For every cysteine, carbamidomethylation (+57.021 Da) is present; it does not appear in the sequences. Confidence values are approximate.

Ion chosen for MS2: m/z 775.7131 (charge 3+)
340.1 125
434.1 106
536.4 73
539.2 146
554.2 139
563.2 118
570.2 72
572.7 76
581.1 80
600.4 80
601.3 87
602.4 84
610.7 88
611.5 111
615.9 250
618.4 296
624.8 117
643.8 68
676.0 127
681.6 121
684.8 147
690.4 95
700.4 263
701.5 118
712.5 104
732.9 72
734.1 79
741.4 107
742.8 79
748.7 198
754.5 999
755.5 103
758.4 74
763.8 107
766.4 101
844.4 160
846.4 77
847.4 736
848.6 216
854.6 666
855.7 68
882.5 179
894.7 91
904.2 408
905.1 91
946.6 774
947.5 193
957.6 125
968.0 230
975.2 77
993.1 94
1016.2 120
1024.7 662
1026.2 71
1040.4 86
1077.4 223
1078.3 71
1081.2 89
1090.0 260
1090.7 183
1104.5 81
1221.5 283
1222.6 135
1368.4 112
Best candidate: M(+15.99)ENKVPELFGSMVFHEGVMK
Confidence: secure
Monoisotopic mass: 2324.1003 Da
Mass error: +7.4 ppm
Bonds covered: 14 of 19
Neutral mass: 2324.117 Da
Assigned peaks: 434.1 -> y(4), 563.2 -> y(5), 700.4 -> y(6), 847.4 -> y(7), 1077.4 -> y(9), 1221.5 -> y(11), 611.5 -> y(11)^2, 684.8 -> y(12)^2, 741.4 -> y(13)^2, 854.6 -> y(15)^2, 570.2 -> y(15)^3, 904.2 -> y(16)^2, 968.0 -> y(17)^2, 618.4 -> b(5), 844.4 -> b(7), 957.6 -> b(8), 1104.5 -> b(9), 624.8 -> b(11)^2, 690.4 -> b(12)^2, 975.2 -> b(17)^2, 1024.7 -> b(18)^2, 676.0 -> y(12)-18^2, 601.3 -> b(5)-17, 615.9 -> b(11)-18^2, 681.6 -> b(12)-18^2, 946.6 -> y(8) or b(16)^2, 1090.0 -> b(19)^2 or y(19)^2, 701.5 -> y(6) 13C, 848.6 -> y(7) 13C, 1078.3 -> y(9) 13C, 1222.6 -> y(11) 13C

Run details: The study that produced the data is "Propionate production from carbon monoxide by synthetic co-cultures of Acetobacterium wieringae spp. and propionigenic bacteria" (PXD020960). The study covers Acetobacterium wieringae and Anaerotignum neopropionicum DSM 3847. The sample: strain: Acetobacterium wieringae strain JM + Anaerotignum neopropionicum DSM 3847; material: cell pellet; treatment: carbon monoxide with 20 mM acetate; medium: basal medium with 1 mM formate, 0.1 g/L yeast extract, 20 mM acetate, CO/N2/CO2 (50:30:20) headspace; time: day 15; extract: SDS lysate, in-gel trypsin digest; fraction: gel slice 1. Proteolytic enzyme: trypsin. Instrument = LTQ Orbitrap; fragmentation = CID. Low-resolution MS/MS; allow 0.5 m/z on fragment masses.